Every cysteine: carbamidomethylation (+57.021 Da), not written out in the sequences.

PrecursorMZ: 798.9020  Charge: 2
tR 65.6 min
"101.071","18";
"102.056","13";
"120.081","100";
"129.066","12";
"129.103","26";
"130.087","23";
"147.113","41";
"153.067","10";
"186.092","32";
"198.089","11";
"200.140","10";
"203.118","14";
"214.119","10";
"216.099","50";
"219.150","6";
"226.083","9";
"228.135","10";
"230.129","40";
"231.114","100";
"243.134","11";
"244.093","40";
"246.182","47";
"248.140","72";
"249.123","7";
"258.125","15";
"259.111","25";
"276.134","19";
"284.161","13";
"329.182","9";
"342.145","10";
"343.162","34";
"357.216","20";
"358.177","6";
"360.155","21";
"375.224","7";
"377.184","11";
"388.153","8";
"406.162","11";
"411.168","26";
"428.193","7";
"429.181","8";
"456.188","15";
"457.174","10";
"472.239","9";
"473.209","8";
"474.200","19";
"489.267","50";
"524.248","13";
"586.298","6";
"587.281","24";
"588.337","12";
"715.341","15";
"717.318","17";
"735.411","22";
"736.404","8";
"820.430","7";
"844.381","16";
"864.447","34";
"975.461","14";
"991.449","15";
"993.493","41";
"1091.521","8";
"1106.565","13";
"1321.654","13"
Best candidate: QFTNLEEFVNEVK (secure, 99%)
Modifications: none
Calculated mass: 1595.7831 Da
Precursor mass error: +3.9 ppm
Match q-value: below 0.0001
Order taken from the database: Q1-F2
Assigned peaks:
"101.071","18" = a1;
"102.056","13" = E immonium;
"120.081","100" = F immonium;
"129.066","12" = unassigned;
"129.103","26" = y1-H2O;
"130.087","23" = y1-NH3;
"147.113","41" = y1;
"153.067","10" = unassigned;
"186.092","32" = unassigned;
"198.089","11" = int. TN-H2O;
"200.140","10" = int. NL-CO;
"203.118","14" = unassigned;
"214.119","10" = int. VN;
"216.099","50" = int. TN;
"219.150","6" = unassigned;
"226.083","9" = int. NE-H2O;
"228.135","10" = int. NL;
"230.129","40" = unassigned;
"231.114","100" = int. FT-H2O;
"243.134","11" = int. LE;
"244.093","40" = int. NE;
"246.182","47" = y2;
"248.140","72" = a2;
"249.123","7" = int. FT;
"258.125","15" = b2-H2O;
"259.111","25" = b2-NH3;
"276.134","19" = b2;
"284.161","13" = unassigned;
"329.182","9" = int. TNL;
"342.145","10" = unassigned;
"343.162","34" = int. VNE;
"357.216","20" = y3-H2O;
"358.177","6" = unassigned;
"360.155","21" = b3-NH3;
"375.224","7" = y3;
"377.184","11" = b3;
"388.153","8" = int. EEF-H2O;
"406.162","11" = int. EEF;
"411.168","26" = unassigned;
"428.193","7" = unassigned;
"429.181","8" = unassigned;
"456.188","15" = unassigned;
"457.174","10" = unassigned;
"472.239","9" = y4-NH3;
"473.209","8" = b4-H2O;
"474.200","19" = b4-NH3;
"489.267","50" = y4;
"524.248","13" = unassigned;
"586.298","6" = b5-H2O;
"587.281","24" = b5-NH3;
"588.337","12" = y5;
"715.341","15" = b6-H2O;
"717.318","17" = unassigned;
"735.411","22" = y6;
"736.404","8" = unassigned;
"820.430","7" = unassigned;
"844.381","16" = b7-H2O;
"864.447","34" = y7;
"975.461","14" = unassigned;
"991.449","15" = b8-H2O;
"993.493","41" = y8;
"1091.521","8" = unassigned;
"1106.565","13" = y9;
"1321.654","13" = y11

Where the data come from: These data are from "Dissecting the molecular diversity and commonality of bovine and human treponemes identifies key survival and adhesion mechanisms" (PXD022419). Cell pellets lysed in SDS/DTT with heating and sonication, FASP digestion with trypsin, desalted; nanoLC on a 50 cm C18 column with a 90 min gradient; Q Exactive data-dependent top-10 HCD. Sample details: material: cell pellet. The proteins were cleaved with trypsin. Acquisition instrument: Q Exactive.